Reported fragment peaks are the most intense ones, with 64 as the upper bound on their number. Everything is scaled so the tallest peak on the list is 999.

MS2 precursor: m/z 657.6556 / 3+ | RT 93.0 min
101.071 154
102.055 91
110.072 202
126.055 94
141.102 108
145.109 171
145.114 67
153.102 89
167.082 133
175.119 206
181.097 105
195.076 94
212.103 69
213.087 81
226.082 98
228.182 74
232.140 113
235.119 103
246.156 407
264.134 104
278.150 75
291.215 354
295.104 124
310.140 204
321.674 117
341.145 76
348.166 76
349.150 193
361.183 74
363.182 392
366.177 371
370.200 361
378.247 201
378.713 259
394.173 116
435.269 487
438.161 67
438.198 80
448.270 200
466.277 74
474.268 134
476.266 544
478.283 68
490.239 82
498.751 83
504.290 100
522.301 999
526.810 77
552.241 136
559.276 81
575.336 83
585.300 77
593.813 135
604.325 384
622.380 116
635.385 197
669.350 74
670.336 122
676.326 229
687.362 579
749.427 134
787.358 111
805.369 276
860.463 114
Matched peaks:
291.215,y1 +K[iTRAQ4plex]
378.247,y2 +S
435.269,y3 +G
522.301,y4 +S
635.385,y5 +L
749.427,y6 +N
593.813,y10(2+)
232.140,b1 +[iTRAQ4plex]-S
363.182,b2 +M
476.266,b3 +L
604.325,b4 +Q
504.290,y4-H2O
860.463,y7-NH3
585.300,y10-NH3(2+)
687.362,b5-H3PO4
448.270,a3
213.087,int(PD)
310.140,int(PPD)
341.145,int(PDQ)
438.198,int(PPDQ)
552.241,int(PPDQN)
101.071,immonium Q
145.109,intact tag
Possible identities:
1. [iTRAQ4plex]-SMLQT[Phospho]PPDQNLSGSK[iTRAQ4plex]: confident
Mods: an iTRAQ 4-plex tag on the N-terminus, phosphorylation on T5 and an iTRAQ 4-plex tag on K15
Precursor error: +1.3 ppm
Share of listed intensity explained: 52%
Bonds covered: 11 of 14
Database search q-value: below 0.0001
Precursor neutral mass: 1969.945 Da
Order not fixed by the main ion series: P6-Q9

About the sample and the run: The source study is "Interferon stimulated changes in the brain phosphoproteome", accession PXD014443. The sample analysed here came from Mus musculus. Conditions of this sample: material: primary astrocytes; extract: singly phosphorylated peptides; fraction: 2. For digestion, trypsin was used. Instrument for these spectra: Q Exactive.